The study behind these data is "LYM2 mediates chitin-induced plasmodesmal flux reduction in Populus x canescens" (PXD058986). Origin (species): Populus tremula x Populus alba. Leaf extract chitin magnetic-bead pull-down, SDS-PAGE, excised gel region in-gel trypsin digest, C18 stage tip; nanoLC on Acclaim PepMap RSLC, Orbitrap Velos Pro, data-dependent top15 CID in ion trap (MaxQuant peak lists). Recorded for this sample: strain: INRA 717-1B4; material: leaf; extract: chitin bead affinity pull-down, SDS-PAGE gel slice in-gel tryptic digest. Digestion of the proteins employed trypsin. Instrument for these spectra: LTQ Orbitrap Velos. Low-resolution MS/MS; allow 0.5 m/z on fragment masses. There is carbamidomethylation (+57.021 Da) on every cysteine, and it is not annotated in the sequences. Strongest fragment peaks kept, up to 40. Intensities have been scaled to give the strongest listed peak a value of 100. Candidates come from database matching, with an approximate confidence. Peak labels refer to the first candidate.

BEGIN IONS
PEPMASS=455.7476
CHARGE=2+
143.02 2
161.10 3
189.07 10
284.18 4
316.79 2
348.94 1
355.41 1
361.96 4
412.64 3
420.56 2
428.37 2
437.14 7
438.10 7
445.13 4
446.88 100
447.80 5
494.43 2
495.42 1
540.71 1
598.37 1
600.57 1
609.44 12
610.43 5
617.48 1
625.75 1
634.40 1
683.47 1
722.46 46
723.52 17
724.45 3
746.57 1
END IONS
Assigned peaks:
y5 609.44
y6 +L 722.46
y6 2+ 361.96
y7 2+ +T 412.64
b2 +ST 189.07
b3-H2O 284.18
a2 161.10
prec-H2O 2+ 446.88
y5 isotope 610.43
y6 isotope 723.52
First choice: STLDSIFK (0.99)
Chemical formula: C41H67N9O14
Calculated monoisotopic mass: 909.4807 Da
Error: -0.1 ppm
Precursor neutral mass: 909.481 Da
Stretches of unproven order: D4-K8